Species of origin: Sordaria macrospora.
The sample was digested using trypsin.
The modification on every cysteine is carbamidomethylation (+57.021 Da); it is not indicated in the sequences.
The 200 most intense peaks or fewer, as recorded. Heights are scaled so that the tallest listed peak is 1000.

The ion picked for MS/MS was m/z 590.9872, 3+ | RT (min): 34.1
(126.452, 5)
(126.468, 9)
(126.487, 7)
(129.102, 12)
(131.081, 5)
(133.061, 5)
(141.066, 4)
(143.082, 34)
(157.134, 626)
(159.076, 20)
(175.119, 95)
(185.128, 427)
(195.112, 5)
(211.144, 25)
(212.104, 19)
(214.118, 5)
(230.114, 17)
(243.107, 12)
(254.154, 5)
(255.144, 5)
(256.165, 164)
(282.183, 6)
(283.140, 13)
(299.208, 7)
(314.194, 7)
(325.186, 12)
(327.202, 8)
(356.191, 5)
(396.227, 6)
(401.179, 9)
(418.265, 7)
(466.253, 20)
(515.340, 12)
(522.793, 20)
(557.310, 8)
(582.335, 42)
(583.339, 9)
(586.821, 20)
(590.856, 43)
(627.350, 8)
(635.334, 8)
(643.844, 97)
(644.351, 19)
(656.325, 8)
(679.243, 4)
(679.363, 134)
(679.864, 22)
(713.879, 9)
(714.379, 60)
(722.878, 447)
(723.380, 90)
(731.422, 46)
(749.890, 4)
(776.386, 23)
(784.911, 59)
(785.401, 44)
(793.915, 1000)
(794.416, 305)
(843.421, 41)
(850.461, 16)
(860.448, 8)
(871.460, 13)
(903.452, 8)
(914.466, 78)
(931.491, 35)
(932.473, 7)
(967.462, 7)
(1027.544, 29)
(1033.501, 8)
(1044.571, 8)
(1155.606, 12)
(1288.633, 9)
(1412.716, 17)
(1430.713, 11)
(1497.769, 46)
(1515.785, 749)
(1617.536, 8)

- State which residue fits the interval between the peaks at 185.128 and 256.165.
  That is a gap of 71.037, so it matches alanine (A) (residue mass 71.037).

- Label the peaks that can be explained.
  175.119: y1, 515.340: y4, 731.422: y6, 931.491: y8, 466.253: y8++, 1044.571: y9, 522.793: y9++, 586.821: y10++, 643.844: y11++, 679.363: y12++, 722.878: y13++, 1515.785: y14, 793.915: y15++, 850.461: y16++, 185.128: b2, 256.165: b3, 327.202: b4, 314.194: y2-NH3, 914.466: y8-NH3, 1027.544: y9-NH3, 1155.606: y10-NH3, 635.334: y11-NH3++, 713.879: y13-H2O++, 1497.769: y14-H2O, 749.890: y14-NH3++, 784.911: y15-H2O++, 785.401: y15-NH3++, 396.227: b5-H2O, 157.134: a2, 299.208: a4, 131.081: int AS-CO, 141.066: int AS-H2O, 143.082: int AA, 159.076: int AS, 212.104: int AAS-H2O, 230.114: int AAS, 243.107: int NQ, 356.191: int NQI, 401.179: int SANQ, 644.351: y11++ isotope, 679.864: y12++ isotope, 723.380: y13++ isotope, 794.416: y15++ isotope

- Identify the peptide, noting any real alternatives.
  ALAASANQIAESEAIRR
Chance of being right: 99%